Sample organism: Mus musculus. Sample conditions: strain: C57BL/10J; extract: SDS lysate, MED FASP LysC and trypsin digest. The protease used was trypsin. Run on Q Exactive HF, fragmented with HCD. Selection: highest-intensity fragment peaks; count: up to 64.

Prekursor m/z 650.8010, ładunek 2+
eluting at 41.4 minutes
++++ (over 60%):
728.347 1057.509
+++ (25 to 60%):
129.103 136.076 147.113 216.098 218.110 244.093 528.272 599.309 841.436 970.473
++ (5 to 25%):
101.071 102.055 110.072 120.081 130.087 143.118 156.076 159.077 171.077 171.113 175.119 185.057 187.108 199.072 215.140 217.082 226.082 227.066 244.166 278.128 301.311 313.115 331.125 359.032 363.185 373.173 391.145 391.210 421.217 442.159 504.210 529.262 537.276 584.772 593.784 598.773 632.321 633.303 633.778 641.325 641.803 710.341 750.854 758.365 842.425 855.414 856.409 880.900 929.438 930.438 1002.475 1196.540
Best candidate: NESELEAHLCR
Certainty: 0.99
Modifications: none | Share of listed intensity explained: 60% | Bond coverage: 10 of 10 | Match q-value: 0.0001 | Neutral mass: 1299.587 Da | Order not fixed by the main ion series: none
Explained peaks:
102.055 imm(E)
110.072 imm(H)
175.119 y1
199.072 int. ES-H2O
216.098 a2
217.082 int. ES
226.082 b2-H2O
227.066 b2-NH3
244.093 b2
278.128 y2
313.115 b3-H2O
331.125 b3
391.210 y3
421.217 y7 2+
442.159 b4-H2O
528.272 y4
529.262 y9 2+
584.772 y10-H2O 2+
593.784 y10 2+
599.309 y5
641.803 parent-H2O 2+
710.341 y6-H2O
728.347 y6
841.436 y7
970.473 y8
1057.509 y9